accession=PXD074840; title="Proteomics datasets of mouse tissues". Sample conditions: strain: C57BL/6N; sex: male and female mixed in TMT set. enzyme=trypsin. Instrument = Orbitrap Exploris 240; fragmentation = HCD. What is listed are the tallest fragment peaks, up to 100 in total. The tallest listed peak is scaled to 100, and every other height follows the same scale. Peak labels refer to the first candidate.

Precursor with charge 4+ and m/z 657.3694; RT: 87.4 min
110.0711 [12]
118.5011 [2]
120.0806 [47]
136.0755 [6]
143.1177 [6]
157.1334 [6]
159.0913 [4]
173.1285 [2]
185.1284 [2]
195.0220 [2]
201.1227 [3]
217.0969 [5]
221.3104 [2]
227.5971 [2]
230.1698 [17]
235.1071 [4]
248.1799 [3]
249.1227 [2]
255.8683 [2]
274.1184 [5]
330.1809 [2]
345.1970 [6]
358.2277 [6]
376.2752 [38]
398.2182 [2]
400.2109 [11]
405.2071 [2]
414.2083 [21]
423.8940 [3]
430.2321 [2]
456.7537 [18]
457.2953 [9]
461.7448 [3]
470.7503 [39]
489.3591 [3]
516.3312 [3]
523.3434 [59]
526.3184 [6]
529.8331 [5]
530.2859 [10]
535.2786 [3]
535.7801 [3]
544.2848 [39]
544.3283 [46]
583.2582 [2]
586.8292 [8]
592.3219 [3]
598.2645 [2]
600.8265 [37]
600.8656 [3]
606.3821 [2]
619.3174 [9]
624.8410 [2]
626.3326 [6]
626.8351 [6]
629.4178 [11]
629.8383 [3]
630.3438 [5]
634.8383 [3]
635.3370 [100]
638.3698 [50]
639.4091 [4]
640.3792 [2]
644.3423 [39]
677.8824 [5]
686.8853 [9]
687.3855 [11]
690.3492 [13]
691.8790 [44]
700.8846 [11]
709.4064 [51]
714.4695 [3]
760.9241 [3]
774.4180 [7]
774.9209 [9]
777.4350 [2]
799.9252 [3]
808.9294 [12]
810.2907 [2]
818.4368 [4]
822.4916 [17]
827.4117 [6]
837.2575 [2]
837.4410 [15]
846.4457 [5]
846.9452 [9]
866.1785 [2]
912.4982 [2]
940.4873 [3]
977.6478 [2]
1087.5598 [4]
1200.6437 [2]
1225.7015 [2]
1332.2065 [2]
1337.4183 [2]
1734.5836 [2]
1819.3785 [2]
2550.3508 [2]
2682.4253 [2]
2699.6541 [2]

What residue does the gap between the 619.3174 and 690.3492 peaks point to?
The gap is 71.0318, which matches alanine (A), residue mass 71.0371.

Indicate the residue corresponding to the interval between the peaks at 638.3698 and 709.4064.
Difference 71.0366, in line with alanine (A) (residue mass 71.0371).

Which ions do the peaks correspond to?
110.07 imm(H) | 120.08 imm(F) | 157.13 internal-LA-CO | 173.13 internal-LS-CO | 185.13 internal-LA | 201.12 internal-LS | 217.10 internal-FS-H2O | 230.17 tag ion | 235.11 internal-FS | 345.20 b1 | 376.28 y1 | 398.22 internal-HLF | 405.21 b5-H2O 2+ | 414.21 b5 2+ | 461.74 b6-H2O 2+ | 470.75 b6 2+ | 523.34 y2 | 535.28 b7-H2O 2+ | 535.78 b7-H2O 2+ M+1 | 544.28 b7 2+ | 600.83 b8 2+ | 619.32 b3 | 635.34 b9-H2O 2+ | 638.37 y3 | 644.34 b9 2+ | 690.35 b4 | 691.88 b10-H2O 2+ | 700.88 b10 2+ | 709.41 y4 | 774.42 b11 2+ | 774.92 b11 2+ M+1 | 808.93 b12-H2O 2+ | 822.49 y5 | 827.41 b5 | 837.44 b13-H2O 2+ | 846.45 b13 2+ | 846.95 b13 2+ M+1 | 912.50 a6 | 940.49 b6 | 1087.56 b7 | 1200.64 b8

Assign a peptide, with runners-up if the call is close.
  [TMT6plex]-DHHAHLFLSIFSGILADFK[TMT6plex] - 99%

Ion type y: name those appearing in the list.
y1, y2, y3, y4 and y5.